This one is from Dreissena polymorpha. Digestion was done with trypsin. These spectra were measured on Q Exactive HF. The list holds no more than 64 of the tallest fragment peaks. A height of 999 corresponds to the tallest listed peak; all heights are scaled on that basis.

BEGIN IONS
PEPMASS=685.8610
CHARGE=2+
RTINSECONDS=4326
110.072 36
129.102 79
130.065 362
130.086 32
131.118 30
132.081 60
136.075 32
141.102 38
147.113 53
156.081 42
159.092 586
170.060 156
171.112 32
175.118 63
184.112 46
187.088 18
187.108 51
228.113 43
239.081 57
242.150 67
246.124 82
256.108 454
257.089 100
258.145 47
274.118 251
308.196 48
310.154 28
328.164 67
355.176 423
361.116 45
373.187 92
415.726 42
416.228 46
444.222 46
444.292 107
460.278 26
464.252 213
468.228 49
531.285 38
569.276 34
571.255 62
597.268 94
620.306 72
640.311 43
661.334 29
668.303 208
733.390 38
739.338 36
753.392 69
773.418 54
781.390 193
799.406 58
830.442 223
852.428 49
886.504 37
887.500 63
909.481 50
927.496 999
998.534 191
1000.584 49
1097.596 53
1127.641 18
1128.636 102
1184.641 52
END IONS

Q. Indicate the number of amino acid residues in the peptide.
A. Residue count: 12.

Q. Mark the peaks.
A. y1 +K 147.113, y4 +EAI 460.278, y5 +C[Carbamidomethyl] 620.306, y6 +L 733.390, y7 +P 830.442, y7^2+ 415.726, y8 +P 927.496, y8^2+ 464.252, y9 +A 998.534, y10 +V 1097.596, y11 +S 1184.641, b2 +WS 274.118, b3 +V 373.187, b4 +A 444.222, y1-18 129.102, y1-17 130.086, y8-18 909.481, b2-18 256.108, b3-18 355.176, a2 246.124, a4 416.228, internal-VA 171.112, internal-SV 187.108, internal-SVA 258.145, internal-PPL 308.196, internal-C[Carbamidomethyl]EA 361.116, internal-PPLC[Carbamidomethyl] 468.228, internal-PLC[Carbamidomethyl]EA 571.255, internal-PPLC[Carbamidomethyl]E 597.268, internal-PPLC[Carbamidomethyl]EA 668.303, Imm-W 159.092

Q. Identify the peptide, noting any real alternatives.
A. WSVAPPLC[Carbamidomethyl]EAIK, 99%

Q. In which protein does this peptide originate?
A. Sushi, von Willebrand factor type A, EGF and pentraxin domain-containing protein 1 (DPMN_082738, A0A9D3Y9T2), residues 2068 to 2079.